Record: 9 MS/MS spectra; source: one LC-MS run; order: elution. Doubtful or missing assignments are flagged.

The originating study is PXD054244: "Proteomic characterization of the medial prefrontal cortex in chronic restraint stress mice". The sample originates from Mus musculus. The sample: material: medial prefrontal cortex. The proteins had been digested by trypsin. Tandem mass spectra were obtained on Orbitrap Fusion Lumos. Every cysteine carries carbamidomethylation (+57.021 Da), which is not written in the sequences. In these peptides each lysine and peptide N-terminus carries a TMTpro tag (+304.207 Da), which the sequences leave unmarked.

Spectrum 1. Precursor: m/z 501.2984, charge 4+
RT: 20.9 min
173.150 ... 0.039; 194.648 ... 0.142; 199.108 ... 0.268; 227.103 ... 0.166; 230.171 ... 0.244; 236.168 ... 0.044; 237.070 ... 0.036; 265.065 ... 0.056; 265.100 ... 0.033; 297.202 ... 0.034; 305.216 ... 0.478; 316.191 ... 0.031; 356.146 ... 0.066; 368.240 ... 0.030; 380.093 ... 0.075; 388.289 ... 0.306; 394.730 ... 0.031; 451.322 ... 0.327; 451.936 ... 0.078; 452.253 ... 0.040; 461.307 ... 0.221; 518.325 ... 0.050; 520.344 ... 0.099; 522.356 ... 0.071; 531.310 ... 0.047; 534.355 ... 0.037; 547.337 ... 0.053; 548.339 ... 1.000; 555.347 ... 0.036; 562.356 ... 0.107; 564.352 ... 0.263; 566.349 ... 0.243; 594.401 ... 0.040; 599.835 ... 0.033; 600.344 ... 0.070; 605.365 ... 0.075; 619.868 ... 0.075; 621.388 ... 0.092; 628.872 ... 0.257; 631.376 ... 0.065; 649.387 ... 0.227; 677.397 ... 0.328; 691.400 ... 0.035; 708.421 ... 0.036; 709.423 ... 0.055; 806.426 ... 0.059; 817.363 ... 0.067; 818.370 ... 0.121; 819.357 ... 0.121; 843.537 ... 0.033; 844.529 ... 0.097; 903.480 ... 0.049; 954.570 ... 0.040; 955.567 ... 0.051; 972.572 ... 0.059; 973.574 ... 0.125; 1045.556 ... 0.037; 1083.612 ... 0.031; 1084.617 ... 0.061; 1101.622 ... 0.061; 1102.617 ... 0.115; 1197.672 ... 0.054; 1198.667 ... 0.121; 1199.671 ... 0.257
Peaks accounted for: none
Proposed peptide: unidentified
Observed mass: 2001.164 Da

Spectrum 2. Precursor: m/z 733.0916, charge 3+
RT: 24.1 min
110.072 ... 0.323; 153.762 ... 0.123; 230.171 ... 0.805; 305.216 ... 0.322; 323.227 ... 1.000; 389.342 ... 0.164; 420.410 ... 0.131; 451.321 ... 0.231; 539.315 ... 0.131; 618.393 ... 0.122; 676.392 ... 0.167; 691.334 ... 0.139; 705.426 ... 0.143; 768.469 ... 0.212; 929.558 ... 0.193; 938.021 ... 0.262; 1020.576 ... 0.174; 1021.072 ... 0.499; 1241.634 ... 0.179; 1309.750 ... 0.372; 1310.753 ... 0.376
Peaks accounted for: none
Proposed peptide: no reliable match
Observed mass: 2196.253 Da

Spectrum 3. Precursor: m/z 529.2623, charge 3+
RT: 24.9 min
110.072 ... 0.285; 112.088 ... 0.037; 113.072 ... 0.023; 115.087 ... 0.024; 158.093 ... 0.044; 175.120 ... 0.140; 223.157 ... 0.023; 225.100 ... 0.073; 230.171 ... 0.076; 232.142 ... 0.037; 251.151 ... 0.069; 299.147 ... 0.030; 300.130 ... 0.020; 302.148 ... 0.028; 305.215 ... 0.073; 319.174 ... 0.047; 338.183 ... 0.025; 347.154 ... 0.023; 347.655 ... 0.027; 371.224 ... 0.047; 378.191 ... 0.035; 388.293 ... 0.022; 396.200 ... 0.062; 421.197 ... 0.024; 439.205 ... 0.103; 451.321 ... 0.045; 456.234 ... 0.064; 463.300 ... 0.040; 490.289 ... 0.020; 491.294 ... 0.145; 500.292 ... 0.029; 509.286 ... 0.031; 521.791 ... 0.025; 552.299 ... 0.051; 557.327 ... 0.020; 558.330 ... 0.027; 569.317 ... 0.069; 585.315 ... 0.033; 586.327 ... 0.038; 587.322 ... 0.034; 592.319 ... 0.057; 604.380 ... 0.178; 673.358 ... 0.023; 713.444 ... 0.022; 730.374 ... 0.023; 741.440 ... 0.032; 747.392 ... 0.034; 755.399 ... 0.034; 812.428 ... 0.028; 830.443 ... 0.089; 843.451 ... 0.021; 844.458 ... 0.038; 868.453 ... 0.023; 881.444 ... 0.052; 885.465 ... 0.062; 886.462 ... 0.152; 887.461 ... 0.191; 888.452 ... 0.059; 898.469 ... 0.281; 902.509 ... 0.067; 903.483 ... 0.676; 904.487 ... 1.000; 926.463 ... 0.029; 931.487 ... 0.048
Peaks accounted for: none
Proposed peptide: unassigned
Observed mass: 1584.765 Da

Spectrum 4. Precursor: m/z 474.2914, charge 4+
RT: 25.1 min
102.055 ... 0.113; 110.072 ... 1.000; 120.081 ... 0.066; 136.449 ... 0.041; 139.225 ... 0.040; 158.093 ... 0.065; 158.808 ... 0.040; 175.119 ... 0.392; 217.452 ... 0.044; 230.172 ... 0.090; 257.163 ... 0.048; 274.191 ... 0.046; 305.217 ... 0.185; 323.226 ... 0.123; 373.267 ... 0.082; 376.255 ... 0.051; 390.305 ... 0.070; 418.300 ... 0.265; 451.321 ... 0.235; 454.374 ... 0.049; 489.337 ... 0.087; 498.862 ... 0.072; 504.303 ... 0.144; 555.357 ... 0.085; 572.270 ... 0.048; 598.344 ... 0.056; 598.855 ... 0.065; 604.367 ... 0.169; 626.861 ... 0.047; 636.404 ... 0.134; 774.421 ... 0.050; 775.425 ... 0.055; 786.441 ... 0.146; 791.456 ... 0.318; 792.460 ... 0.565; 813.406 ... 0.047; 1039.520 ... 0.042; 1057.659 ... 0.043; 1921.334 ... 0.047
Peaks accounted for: none
Proposed peptide: unidentified
Observed mass: 1893.136 Da

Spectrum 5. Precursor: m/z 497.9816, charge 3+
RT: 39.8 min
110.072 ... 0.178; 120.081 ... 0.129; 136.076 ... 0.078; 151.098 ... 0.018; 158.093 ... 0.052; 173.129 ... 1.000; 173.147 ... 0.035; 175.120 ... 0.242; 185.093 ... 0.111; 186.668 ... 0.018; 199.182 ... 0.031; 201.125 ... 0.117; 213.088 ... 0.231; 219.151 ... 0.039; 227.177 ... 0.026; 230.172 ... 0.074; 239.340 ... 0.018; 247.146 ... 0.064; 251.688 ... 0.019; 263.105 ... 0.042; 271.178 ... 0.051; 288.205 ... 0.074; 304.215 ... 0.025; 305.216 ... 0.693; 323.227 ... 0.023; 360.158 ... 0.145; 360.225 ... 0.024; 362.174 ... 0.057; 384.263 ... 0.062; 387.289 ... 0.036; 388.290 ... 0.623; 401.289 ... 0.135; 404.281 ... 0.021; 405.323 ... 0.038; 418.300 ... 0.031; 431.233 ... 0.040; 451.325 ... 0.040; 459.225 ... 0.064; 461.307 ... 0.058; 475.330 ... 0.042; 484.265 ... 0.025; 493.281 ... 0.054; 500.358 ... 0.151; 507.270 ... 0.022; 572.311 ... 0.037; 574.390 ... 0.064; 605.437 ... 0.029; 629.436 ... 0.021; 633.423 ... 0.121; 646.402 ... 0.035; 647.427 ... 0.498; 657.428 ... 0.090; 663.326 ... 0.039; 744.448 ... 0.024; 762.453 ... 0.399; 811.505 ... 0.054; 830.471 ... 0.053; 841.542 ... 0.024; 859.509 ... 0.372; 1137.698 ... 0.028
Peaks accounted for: none
Proposed peptide: unidentified
Observed mass: 1490.923 Da

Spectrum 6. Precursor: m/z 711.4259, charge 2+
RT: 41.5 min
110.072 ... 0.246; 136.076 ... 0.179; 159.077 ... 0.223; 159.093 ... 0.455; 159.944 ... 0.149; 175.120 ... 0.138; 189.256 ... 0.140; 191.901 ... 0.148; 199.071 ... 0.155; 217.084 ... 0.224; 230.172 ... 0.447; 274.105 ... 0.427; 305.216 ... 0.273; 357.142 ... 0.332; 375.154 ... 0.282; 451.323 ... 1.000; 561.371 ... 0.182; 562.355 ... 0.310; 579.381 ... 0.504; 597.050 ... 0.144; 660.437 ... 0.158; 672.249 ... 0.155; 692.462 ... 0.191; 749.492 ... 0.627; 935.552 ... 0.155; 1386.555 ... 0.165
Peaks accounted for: none
Proposed peptide: no confident match
Observed mass: 1420.837 Da

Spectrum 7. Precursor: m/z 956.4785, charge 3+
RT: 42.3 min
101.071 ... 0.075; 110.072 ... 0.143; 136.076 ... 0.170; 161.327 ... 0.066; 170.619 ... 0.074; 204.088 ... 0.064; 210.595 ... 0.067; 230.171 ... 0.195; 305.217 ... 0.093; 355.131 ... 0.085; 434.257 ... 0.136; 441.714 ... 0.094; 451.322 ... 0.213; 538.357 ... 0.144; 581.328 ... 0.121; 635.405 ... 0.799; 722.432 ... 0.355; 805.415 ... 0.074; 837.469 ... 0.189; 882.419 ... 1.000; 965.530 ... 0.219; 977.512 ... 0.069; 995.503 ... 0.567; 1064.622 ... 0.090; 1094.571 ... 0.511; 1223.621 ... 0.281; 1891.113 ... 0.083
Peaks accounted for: none
Proposed peptide: unassigned
Observed mass: 2866.414 Da
Several fragments fit a peptide of similar m/z: EFGEDLVEQNSSYVQDSPSK (3+, m/z 956.15): y1 451.322, b2 581.328, y3 635.405, y4 722.432, y5 837.469, b5 882.419, b6 995.503, b7 1094.571

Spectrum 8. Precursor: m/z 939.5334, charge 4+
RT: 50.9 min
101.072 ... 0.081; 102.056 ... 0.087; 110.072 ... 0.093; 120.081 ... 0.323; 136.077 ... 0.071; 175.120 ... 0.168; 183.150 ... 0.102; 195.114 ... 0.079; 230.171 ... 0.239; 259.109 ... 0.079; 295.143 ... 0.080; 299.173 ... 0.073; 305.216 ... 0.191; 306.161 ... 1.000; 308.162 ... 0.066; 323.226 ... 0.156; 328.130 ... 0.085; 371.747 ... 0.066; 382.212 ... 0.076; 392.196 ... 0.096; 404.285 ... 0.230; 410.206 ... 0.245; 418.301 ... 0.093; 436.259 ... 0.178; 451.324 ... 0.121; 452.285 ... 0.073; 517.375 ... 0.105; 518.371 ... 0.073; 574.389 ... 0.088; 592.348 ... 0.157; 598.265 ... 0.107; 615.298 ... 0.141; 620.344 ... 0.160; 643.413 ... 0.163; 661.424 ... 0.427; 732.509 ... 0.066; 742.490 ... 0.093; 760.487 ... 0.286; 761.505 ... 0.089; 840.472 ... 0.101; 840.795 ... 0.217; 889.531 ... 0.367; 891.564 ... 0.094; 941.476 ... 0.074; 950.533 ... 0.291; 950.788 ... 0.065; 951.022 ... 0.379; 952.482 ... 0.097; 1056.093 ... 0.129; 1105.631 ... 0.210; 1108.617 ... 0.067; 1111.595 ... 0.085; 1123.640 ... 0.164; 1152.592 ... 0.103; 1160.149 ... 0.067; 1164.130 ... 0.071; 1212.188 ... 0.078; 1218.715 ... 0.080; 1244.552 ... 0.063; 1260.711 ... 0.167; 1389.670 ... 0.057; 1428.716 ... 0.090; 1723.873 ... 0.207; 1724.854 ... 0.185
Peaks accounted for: none
Proposed peptide: none found
Observed mass: 3754.104 Da

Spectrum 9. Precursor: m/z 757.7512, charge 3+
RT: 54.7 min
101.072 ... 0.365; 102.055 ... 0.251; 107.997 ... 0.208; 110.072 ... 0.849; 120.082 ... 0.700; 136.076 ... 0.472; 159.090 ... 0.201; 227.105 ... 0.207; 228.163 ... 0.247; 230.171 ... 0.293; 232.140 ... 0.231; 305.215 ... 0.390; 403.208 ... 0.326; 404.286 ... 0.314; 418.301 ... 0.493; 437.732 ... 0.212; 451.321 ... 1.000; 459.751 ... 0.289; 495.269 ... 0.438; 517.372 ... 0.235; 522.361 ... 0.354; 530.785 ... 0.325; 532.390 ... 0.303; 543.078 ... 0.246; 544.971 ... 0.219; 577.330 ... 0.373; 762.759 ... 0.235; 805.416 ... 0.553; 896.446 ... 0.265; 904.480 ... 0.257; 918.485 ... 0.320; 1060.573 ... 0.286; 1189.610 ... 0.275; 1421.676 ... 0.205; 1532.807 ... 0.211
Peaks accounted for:
| m/z | ion |
|---|---|
| 451.321 | y1 +K |
| 418.301 | b1 +I |
| 918.485 | b6 |
| 1060.573 | b8 +AA |
| 1189.610 | b9-H2O |
| 102.055 | imm E |
| 120.082 | imm F |
| 305.215 | whole tag |
Proposed peptide: IAEENGAAFAGGTDLVK
ID confidence: 0.60
Observed mass: 2270.232 Da